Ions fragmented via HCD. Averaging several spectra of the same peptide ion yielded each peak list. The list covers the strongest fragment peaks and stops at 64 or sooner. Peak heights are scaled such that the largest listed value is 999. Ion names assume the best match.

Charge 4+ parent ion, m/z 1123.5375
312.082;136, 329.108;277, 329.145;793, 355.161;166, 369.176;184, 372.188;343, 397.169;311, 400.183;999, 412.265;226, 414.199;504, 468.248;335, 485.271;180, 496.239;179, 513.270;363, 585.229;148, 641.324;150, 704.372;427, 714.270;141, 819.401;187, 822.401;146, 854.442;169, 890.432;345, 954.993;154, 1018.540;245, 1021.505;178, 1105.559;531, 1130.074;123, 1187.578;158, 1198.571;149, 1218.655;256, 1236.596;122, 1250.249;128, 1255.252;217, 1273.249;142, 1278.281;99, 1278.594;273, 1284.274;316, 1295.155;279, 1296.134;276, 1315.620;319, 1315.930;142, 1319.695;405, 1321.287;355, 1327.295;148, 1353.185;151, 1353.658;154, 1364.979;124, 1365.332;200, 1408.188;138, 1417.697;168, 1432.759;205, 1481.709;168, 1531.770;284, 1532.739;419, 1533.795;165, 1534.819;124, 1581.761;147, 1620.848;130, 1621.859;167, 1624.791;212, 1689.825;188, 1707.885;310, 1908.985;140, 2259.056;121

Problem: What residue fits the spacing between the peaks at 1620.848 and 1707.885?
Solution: Peak-to-peak difference 87.037; matches serine (S), residue mass 87.032.

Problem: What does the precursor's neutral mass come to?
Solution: Evaluating 4 × (m/z − 1.00728) gives 4490.121 Da.

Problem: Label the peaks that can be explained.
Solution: 412.265 (y3), 704.372 (y5), 819.401 (y6), 890.432 (y7), 1018.540 (y8), 1105.559 (y9), 1218.655 (y10), 1319.695 (y11), 1432.759 (y12), 1533.795 (y13), 1620.848 (y14), 1707.885 (y15), 854.442 (y15^2), 1130.074 (y20^2), 1187.578 (y21^2), 1295.155 (y23^2), 1531.770 (y27^2), 1021.505 (y27^3), 1624.791 (y29^2), 1255.252 (y34^3), 1284.274 (y35^3), 329.145 (b3), 400.183 (b4), 513.270 (b5), 641.324 (b6), 1408.188 (y25-NH3^2), 496.239 (b5-NH3), 372.188 (a4), 485.271 (a5), 414.199 (int DNAL), 1534.819 (y13 isotope), 1621.859 (y14 isotope)

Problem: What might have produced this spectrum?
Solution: VDNALQSGNSQESVTEQDSKDSTYSLSSTLTLSKADYEKHK (prob. 0.99)